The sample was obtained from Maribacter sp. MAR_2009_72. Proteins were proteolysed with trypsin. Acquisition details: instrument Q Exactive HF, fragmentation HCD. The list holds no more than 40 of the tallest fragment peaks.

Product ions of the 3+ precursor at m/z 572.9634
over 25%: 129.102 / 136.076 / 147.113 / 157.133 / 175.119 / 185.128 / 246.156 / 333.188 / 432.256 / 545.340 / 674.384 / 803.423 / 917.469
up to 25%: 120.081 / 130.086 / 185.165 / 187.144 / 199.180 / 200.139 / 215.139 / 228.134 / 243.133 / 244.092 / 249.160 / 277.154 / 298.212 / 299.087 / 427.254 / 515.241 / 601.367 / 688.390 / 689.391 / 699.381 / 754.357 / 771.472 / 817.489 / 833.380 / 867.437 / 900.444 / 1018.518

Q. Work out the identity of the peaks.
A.
m/z 175.12: y1
m/z 246.16: y2
m/z 333.19: y3
m/z 432.26: y4
m/z 545.34: y5
m/z 674.38: y6
m/z 803.42: y7
m/z 917.47: y8
m/z 1018.52: y9
m/z 185.13: b2
m/z 298.21: b3
m/z 427.25: b4
m/z 900.44: y8-NH3
m/z 157.13: a2
m/z 215.14: internal LE-CO
m/z 243.13: internal LE
m/z 244.09: internal NE

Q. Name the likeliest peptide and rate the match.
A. AILESNATNEELVSAR
Chance of being right: 99%

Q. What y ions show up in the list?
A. y1, y2, y3, y4, y5, y6, y7, y8 and y9.